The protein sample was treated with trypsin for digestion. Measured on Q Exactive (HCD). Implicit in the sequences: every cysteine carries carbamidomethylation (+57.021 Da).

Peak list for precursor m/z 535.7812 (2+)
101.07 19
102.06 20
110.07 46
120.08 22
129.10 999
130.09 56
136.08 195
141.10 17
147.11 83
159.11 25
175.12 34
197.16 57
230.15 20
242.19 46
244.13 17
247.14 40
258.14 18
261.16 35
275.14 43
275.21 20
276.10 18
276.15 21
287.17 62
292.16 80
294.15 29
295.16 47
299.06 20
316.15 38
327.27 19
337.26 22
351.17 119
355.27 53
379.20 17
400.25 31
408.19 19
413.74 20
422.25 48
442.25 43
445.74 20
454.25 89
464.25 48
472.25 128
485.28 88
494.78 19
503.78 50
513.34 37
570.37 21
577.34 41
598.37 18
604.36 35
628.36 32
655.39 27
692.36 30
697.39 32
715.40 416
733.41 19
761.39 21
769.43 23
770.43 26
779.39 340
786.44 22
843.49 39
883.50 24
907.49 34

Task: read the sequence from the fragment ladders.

From precursor m/z 535.7812 and charge 2+, the neutral mass comes to 1069.548 Da.

y fragments, read from the C-terminus, starting with one water and one proton (19.018):
y1 147.11: +128.09 = K
y2 294.15: +147.04 = M(+15.99)
y3 351.17: +57.02 = G
y4 464.25: +113.08 = L/I
y5 577.34: +113.09 = L/I
y6 692.36: +115.02 = D
y7 779.39: +87.03 = S
y8 907.49: +128.10 = K
Gap between the last y ion and the whole peptide (MH+): 163.07 = Y

b-ion series, N-terminus onward, starting at 1.007 (a proton):
b2 292.16: +291.15 = a gap (could be K + Y, in either order)
b3 379.20: +87.04 = S

With a calculated mass of 1069.548 Da, YKSDLIGM(ox)K is the matched peptide. Telling L from I takes more than these masses.

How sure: secure
Assigned peaks: 129.10 is y1-H2O+, 130.09 is y1-NH3+, 136.08 is immonium Y, 147.11 is y1+, 230.15 is y2-CH4SO+, 275.14 is b2-NH3+, 287.17 is y3-CH4SO+, 292.16 is b2+, 294.15 is y2+, 316.15 is int. SDL, 351.17 is y3+, 379.20 is b3+, 400.25 is y4-CH4SO+, 422.25 is y8-CH4SO++, 445.74 is y8-NH3++, 454.25 is y8++, 464.25 is y4+, 503.78 is precursor-CH4SO++, 513.34 is y5-CH4SO+, 577.34 is y5+, 628.36 is y6-CH4SO+, 692.36 is y6+, 715.40 is y7-CH4SO+, 761.39 is y7-H2O+, 779.39 is y7+, 843.49 is y8-CH4SO+, 907.49 is y8+